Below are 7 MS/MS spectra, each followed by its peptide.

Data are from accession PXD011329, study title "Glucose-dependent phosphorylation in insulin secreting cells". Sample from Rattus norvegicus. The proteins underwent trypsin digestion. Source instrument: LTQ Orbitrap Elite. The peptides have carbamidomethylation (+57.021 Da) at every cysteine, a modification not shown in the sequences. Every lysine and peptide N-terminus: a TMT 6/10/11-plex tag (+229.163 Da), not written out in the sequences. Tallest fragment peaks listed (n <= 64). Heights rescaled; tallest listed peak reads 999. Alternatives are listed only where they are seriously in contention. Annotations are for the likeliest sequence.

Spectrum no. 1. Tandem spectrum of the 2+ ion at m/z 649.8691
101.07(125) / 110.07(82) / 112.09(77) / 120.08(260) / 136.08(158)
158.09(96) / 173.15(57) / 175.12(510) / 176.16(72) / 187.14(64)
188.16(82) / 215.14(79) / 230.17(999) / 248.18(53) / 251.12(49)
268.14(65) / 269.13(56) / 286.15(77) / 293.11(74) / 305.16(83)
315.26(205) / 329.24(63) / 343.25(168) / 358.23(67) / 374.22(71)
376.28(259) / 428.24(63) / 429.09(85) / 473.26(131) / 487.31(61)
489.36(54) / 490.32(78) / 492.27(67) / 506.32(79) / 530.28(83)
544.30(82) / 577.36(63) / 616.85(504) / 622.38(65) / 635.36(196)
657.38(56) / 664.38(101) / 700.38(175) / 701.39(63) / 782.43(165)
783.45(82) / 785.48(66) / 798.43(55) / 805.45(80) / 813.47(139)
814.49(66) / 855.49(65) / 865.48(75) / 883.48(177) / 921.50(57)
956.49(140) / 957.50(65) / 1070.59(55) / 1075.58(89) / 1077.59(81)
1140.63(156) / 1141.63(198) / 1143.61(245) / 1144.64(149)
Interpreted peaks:
| m/z | ion |
|---|---|
| 230.17 | intact tag |
| 175.12 | y1 |
| 120.08 | imm F |
| 315.26 | a1 |
| 635.36 | b3 |
| 883.48 | b5 |
| 343.25 | b1 |
| 782.43 | b4 |
| 136.08 | imm Y |
| 956.49 | y7 |
| 101.07 | imm Q |
| 664.38 | y5 |
| 158.09 | y1-17 |
| 506.32 | b2 |
| 112.09 | imm R-17 |
| 286.15 | y2-17 |
Peptide call: IYEFTLQR 0.99
Modified residues: only the fixed ones
Formula: C58[13C]4H96N13[15N]O16
Share of listed intensity explained: 43%
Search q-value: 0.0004
Taxon: Rattus norvegicus
Measured neutral mass: 1297.724 Da
Residues whose order the peaks leave open: L6-Q7

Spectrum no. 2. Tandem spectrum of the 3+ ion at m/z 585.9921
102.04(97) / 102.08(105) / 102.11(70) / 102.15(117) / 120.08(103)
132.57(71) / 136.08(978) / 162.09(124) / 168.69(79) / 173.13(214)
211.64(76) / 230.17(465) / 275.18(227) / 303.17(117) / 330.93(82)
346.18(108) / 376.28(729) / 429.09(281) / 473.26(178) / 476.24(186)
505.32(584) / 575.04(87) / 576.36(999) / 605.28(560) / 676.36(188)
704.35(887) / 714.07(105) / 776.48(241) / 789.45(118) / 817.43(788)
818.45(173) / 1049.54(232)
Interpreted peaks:
| m/z | ion |
|---|---|
| 576.36 | y3 |
| 136.08 | imm Y |
| 704.35 | b4 |
| 817.43 | b5 |
| 376.28 | y1 |
| 505.32 | y2 |
| 605.28 | b3 |
| 230.17 | intact tag |
| 476.24 | b2 |
Peptide call: MDEVLYSIAEK 0.99
Modified residues: only the fixed ones
Formula: C73[13C]8H132N14[15N]2O24S
Share of listed intensity explained: 66%
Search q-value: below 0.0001
Taxon: Rattus norvegicus
Measured neutral mass: 1754.954 Da
Residues whose order the peaks leave open: M1-D2, Y6-I8

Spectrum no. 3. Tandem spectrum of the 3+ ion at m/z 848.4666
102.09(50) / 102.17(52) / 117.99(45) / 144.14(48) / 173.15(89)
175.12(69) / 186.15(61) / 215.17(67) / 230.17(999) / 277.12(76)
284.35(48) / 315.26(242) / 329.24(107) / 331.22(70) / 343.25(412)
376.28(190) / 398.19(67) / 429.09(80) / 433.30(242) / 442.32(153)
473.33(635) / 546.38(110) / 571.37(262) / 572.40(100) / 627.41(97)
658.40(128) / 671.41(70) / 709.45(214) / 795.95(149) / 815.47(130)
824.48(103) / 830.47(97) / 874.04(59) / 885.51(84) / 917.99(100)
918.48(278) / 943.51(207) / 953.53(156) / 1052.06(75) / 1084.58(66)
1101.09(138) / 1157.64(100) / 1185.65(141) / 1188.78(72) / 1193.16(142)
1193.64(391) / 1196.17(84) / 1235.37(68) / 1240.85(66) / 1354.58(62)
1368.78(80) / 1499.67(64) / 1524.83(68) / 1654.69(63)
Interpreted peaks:
| m/z | ion |
|---|---|
| 230.17 | intact tag |
| 343.25 | b1 |
| 571.37 | b3 |
| 433.30 | y2 |
| 315.26 | a1 |
| 709.45 | y4 |
| 943.51 | y12(2+) |
| 376.28 | y1 |
| 953.53 | y6 |
| 442.32 | b2 |
| 795.95 | b10(2+) |
| 1101.09 | y15(2+) |
| 658.40 | b4 |
| 546.38 | y3 |
| 824.48 | y5 |
| 917.99 | b12(2+) |
| 830.47 | y10(2+) |
| 1084.58 | b15(2+) |
Peptide call: IVESPEFSKDEDYLGK 0.99
Modified residues: only the fixed ones
Formula: C107[13C]12H186N21[15N]3O36
Share of listed intensity explained: 51%
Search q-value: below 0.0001
Taxon: Rattus norvegicus
Measured neutral mass: 2542.378 Da
Residues whose order the peaks leave open: P5-E6, F7-D10

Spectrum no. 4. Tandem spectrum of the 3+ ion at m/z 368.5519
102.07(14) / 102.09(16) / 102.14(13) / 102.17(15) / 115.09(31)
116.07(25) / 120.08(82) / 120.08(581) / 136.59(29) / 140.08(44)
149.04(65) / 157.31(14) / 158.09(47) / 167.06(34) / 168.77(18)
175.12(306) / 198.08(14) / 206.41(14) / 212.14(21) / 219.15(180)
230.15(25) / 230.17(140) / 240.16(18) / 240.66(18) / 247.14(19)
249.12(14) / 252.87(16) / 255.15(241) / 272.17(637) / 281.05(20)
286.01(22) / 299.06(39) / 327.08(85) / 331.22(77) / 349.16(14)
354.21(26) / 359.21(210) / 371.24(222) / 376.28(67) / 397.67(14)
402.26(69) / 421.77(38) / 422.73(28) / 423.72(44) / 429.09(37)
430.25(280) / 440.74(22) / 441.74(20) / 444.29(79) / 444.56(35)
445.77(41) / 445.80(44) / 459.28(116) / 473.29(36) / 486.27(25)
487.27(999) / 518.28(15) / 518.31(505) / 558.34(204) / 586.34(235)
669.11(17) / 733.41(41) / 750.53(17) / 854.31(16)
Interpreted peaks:
| m/z | ion |
|---|---|
| 487.27 | b3 |
| 272.17 | y2 |
| 120.08 | imm F |
| 518.31 | y4 |
| 175.12 | y1 |
| 430.25 | b2 |
| 255.15 | y2-17 |
| 586.34 | b4 |
| 371.24 | y3 |
| 359.21 | b1 |
| 558.34 | a4 |
| 219.15 | internal-VF-28 |
| 230.17 | intact tag |
| 459.28 | a3 |
| 331.22 | a1 |
| 402.26 | a2 |
| 158.09 | y1-17 |
| 733.41 | b5 |
| 136.59 | y2(2+) |
| 354.21 | y3-17 |
| 247.14 | internal-VF |
Peptide call: EAGVFVPR 0.99
Modified residues: only the fixed ones
Formula: C48[13C]4H83N12[15N]O13
Share of listed intensity explained: 80%
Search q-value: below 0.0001
Taxon: Rattus norvegicus
Measured neutral mass: 1102.634 Da
Residues whose order the peaks leave open: none

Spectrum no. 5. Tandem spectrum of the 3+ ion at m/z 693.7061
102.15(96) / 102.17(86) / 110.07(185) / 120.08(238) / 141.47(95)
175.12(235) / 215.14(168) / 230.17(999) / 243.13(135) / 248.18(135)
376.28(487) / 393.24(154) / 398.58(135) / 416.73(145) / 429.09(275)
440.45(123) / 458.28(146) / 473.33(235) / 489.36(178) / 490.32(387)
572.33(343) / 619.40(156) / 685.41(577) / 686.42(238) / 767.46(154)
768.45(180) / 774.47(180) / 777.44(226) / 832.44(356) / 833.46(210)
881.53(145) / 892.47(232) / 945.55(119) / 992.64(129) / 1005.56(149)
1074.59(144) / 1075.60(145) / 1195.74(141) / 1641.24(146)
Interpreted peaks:
| m/z | ion |
|---|---|
| 230.17 | intact tag |
| 685.41 | b4 |
| 376.28 | y1 |
| 490.32 | y2 |
| 832.44 | b5 |
| 572.33 | b3 |
| 892.47 | y6 |
| 777.44 | y5 |
| 1005.56 | y7 |
| 458.28 | b2 |
| 881.53 | b6-64 |
| 1075.60 | b7+i |
| 1074.59 | b7 |
Peptide call: LDNLM(ox)LELDGTENK 0.99
Modified residues: oxidation on M5
Formula: C83[13C]8H153N19[15N]2O31S
Share of listed intensity explained: 50%
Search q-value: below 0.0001
Taxon: Rattus norvegicus
Measured neutral mass: 2078.096 Da
Residues whose order the peaks leave open: L1-D2, L6-E7, G10-E12

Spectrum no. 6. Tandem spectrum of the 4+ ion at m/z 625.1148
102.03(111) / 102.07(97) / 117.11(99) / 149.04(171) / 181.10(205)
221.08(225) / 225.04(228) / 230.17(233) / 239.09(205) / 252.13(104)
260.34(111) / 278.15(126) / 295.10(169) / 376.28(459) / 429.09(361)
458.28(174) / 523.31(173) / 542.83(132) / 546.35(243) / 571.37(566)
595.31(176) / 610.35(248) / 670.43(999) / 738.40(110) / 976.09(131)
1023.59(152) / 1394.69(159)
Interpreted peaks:
| m/z | ion |
|---|---|
| 670.43 | b4 |
| 571.37 | b3 |
| 376.28 | y1 |
| 610.35 | y3 |
| 546.35 | y3-64 |
| 230.17 | intact tag |
| 595.31 | internal-PPTLGE |
| 458.28 | b2 |
| 523.31 | y2 |
| 1023.59 | y7 |
| 738.40 | y4 |
Peptide call: VELVPPTLGEIPTAIQSM(ox)K 0.90
Modified residues: oxidation on M18
Formula: C107[13C]8H195N23[15N]2O33S
Share of listed intensity explained: 57%
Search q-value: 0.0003
Taxon: Rattus norvegicus
Measured neutral mass: 2496.430 Da
Residues whose order the peaks leave open: V1-E2, P5-P12, T13-I15

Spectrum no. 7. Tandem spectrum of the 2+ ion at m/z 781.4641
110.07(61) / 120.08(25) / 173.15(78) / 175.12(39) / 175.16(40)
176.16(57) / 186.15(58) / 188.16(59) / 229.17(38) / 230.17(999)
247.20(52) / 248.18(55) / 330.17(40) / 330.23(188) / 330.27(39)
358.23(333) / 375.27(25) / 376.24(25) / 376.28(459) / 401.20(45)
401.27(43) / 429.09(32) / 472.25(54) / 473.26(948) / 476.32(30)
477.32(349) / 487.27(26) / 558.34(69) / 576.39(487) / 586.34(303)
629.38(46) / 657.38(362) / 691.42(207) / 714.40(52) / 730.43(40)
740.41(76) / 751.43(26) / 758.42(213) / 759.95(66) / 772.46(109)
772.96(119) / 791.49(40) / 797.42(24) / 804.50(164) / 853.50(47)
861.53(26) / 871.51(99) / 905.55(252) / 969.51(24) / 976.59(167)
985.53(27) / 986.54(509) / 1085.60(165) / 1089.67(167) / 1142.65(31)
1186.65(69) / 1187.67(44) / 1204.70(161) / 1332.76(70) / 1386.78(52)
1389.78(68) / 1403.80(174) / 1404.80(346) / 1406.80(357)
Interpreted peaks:
| m/z | ion |
|---|---|
| 230.17 | intact tag |
| 473.26 | b2 |
| 986.54 | b7 |
| 576.39 | y3 |
| 376.28 | y1 |
| 657.38 | b4 |
| 477.32 | y2 |
| 358.23 | b1 |
| 586.34 | b3 |
| 905.55 | y6 |
| 758.42 | b5 |
| 691.42 | y4 |
| 330.23 | a1 |
| 976.59 | y7 |
| 1089.67 | y8 |
| 1085.60 | b8 |
| 804.50 | y5 |
| 1204.70 | y9 |
| 772.96 | precursor-18(2+)+i |
| 772.46 | precursor-18(2+) |
| 871.51 | b6 |
| 740.41 | b5-18 |
| 1186.65 | b9 |
| 558.34 | a3 |
| 853.50 | b6-18 |
| 629.38 | a4 |
| 401.20 | internal-DLAT |
| 1187.67 | y9-17 |
| 330.17 | internal-TLD |
| 730.43 | a5 |
| 969.51 | b7-17 |
Peptide call: QDLATLDVTK 0.99
Modified residues: only the fixed ones
Formula: C63[13C]8H122N14[15N]2O22
Share of listed intensity explained: 77%
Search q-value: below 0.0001
Measured neutral mass: 1560.914 Da
Residues whose order the peaks leave open: none